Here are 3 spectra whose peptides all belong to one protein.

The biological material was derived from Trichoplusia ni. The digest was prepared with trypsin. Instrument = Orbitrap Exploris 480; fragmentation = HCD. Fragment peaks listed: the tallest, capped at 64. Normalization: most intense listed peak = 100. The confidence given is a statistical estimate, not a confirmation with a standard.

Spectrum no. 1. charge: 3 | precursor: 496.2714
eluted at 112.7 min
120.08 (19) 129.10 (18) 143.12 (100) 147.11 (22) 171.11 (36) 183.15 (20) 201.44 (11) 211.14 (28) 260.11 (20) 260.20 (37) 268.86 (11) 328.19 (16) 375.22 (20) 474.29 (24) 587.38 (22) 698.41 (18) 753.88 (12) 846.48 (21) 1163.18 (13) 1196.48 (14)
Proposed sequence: GIEPLMMQIVDLK, secure, 99%
Explained peaks: y(1)-H2O = 129.10 | a(2) = 143.12 | y(1) = 147.11 | b(2) = 171.11 | int. PL-CO = 183.15 | int. PL = 211.14 | int. MQ = 260.11 | y(2) = 260.20 | int. IVD = 328.19 | y(3) = 375.22 | y(4) = 474.29 | y(5) = 587.38 | y(6)-NH3 = 698.41 | y(7) = 846.48

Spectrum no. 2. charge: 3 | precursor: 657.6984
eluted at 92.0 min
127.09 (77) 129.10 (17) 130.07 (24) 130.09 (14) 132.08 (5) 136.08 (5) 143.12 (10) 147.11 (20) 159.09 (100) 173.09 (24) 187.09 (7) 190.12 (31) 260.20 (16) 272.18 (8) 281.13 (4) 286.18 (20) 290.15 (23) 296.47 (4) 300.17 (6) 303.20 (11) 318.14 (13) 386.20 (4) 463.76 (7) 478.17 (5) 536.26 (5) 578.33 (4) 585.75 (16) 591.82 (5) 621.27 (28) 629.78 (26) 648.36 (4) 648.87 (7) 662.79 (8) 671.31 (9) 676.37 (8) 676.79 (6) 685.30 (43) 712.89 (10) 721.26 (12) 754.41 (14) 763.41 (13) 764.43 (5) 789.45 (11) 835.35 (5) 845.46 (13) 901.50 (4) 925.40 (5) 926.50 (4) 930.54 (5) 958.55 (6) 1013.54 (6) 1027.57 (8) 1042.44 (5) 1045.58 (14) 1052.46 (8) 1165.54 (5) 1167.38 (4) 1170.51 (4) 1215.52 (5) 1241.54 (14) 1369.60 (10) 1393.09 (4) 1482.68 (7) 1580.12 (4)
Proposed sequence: GLQIRYNISHLETWIK, secure, 99%
Explained peaks: y(1)-H2O = 129.10 | y(1)-NH3 = 130.09 | Imm-Y = 136.08 | a(2) = 143.12 | y(1) = 147.11 | Imm-W = 159.09 | y(2) = 260.20 | y(7) 2+ = 463.76 | b(10) 2+ = 591.82 | b(11) 2+ = 648.36 | b(11) 2+ isotope = 648.87 | y(5) = 676.37 | b(12) 2+ = 712.89 | b(13)-H2O 2+ = 754.41 | b(13) 2+ = 763.41 | y(6) = 789.45 | b(7) = 845.46 | y(7) = 926.50 | b(8) = 958.55 | y(8) = 1013.54 | b(9)-H2O = 1027.57 | b(9) = 1045.58

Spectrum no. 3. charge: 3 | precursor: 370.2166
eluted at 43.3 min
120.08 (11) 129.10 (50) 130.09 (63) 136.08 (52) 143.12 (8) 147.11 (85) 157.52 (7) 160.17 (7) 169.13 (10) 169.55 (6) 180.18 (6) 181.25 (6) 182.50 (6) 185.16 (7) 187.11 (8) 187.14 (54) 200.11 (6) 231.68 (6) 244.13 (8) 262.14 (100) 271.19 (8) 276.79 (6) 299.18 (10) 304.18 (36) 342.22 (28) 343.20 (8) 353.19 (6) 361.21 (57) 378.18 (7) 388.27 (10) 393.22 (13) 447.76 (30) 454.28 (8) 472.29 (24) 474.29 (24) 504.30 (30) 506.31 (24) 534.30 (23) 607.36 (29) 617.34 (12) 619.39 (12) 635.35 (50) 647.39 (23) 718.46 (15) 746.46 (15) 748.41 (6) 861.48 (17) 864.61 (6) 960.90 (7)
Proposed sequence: TLRTYIVDK, secure, 99%
Explained peaks: y(1)-H2O = 129.10 | y(1)-NH3 = 130.09 | Imm-Y = 136.08 | y(1) = 147.11 | a(2) = 187.14 | y(2)-H2O = 244.13 | y(2) = 262.14 | y(3)-H2O = 343.20 | y(3) = 361.21 | y(7) 2+ = 447.76 | b(4)-H2O = 454.28 | b(4) = 472.29 | y(4) = 474.29 | y(8) 2+ = 504.30 | int. LRTY = 534.30 | a(5) = 607.36 | b(5)-H2O = 617.34 | b(5) = 635.35

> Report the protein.
Unconventional myosin-Va isoform X1 (LOC113499869, A0A7E5W6V9).